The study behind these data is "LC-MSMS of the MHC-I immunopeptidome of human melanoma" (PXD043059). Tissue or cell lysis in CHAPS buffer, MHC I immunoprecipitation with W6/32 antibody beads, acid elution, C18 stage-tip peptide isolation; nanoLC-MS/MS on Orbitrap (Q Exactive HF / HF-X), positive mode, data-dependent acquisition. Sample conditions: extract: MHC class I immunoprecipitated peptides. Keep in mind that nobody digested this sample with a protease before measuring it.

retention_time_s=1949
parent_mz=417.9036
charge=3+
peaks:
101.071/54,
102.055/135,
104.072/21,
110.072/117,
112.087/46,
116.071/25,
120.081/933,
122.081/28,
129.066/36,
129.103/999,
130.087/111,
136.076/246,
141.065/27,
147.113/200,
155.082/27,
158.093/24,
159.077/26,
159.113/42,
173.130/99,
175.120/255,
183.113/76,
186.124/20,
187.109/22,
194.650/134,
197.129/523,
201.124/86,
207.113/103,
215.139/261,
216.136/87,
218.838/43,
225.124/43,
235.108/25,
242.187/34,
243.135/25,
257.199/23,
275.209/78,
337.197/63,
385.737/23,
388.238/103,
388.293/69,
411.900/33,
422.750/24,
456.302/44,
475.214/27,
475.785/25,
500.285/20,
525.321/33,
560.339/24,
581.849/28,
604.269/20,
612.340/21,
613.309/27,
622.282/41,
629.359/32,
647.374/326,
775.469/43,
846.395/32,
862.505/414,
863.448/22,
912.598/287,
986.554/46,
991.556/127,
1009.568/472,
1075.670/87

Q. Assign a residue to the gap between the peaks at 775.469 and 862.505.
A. The residue matching the gap of 87.036 is serine (S), residue mass 87.032.

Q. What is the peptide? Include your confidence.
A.
#1 ELFSKSGDIKK [very high]

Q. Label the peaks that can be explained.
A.
* 147.113 = y1 +K
* 275.209 = y2 +K
* 388.293 = y3 +I
* 194.650 = y3²⁺
* 560.339 = y5 +GD
* 647.374 = y6 +S
* 775.469 = y7 +K
* 388.238 = y7²⁺
* 862.505 = y8 +S
* 1009.568 = y9 +F
* 337.197 = y9³⁺
* 243.135 = b2 +EL
* 129.103 = y1-H2O
* 130.087 = y1-NH3
* 257.199 = y2-H2O
* 629.359 = y6-H2O
* 422.750 = y8-H2O²⁺
* 991.556 = y9-H2O
* 225.124 = b2-H2O
* 846.395 = b8-H2O
* 102.055 = a1
* 215.139 = a2
* 411.900 = precursor-H2O³⁺
* 207.113 = internal FS-CO
* 216.136 = internal SK
* 235.108 = internal FS
* 242.187 = internal IK
* 120.081 = Imm-F